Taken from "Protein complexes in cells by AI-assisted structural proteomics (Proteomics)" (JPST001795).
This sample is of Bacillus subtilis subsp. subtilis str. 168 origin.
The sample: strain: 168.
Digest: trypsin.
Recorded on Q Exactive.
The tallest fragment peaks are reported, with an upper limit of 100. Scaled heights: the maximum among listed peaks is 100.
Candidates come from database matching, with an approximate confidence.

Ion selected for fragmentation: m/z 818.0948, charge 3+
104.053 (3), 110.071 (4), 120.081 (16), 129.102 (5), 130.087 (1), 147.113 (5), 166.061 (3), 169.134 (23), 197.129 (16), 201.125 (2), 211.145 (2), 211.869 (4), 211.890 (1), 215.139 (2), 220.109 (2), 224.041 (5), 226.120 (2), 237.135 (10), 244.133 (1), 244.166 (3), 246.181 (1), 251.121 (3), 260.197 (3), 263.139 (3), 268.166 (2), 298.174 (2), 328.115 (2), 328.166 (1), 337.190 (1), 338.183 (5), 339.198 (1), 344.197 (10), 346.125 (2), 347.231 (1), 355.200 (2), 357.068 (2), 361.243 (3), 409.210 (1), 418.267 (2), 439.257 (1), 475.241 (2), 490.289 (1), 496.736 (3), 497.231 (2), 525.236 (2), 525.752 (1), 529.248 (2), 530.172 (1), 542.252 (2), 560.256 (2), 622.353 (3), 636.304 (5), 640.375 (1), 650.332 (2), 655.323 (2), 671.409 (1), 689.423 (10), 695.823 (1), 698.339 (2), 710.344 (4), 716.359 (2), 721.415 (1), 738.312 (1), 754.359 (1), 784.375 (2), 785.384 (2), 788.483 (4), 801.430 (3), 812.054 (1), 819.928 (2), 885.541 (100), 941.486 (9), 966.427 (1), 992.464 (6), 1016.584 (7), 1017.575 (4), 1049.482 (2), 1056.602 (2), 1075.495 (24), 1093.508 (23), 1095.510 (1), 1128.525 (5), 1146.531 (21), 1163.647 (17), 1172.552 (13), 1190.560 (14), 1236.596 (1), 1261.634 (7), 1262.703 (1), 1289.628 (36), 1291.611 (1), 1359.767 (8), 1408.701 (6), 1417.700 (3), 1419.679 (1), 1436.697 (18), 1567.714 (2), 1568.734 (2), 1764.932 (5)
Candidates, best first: {"VHTPHGSFETPVFMPVGTLATVK": "confident, 99%"}
Modifications: none
Molecular formula: C113H174N28O31S
Theoretical neutral mass: 2451.2621 Da
Precursor mass error: +0.2 ppm
Intensity explained: 74%
Protein match: Queuine tRNA-ribosyltransferase (tgt, O32053)
Location: 24-46
Protein's organism: Bacillus subtilis
Neutral mass: 2451.263 Da
Order taken from the database: V1-H2, P4-S7, F8-E9, G17-L19
Identified fragments: imm. M (104.053), imm. H (110.071), imm. F (120.081), y1-H2O (129.102), y1-NH3 (130.087), y1 (147.113), internal PV-CO (169.134), internal PV (197.129), y4-NH3^2 (201.125), internal TL (215.139), b2 (237.135), y2 (246.181), internal TPV (298.174), b3 (338.183), internal PVF (344.197), y3 (347.231), internal PVGT (355.200), y4 (418.267), internal PVFM (475.241), b9^2 (496.736), b12-H2O^2 (636.304), y7-H2O (671.409), y7 (689.423), b7-H2O (698.339), b7 (716.359), b14^2 (784.375), y8 (788.483), y9 (885.541), b9 (992.464), y10 (1016.584), b10-H2O (1075.495), b10 (1093.508), y11 (1163.647), b11-H2O (1172.552), b11 (1190.560), a12 (1261.634), y12 (1262.703), b12 (1289.628), y13 (1359.767), a13 (1408.701), b13 (1436.697), b14 (1567.714)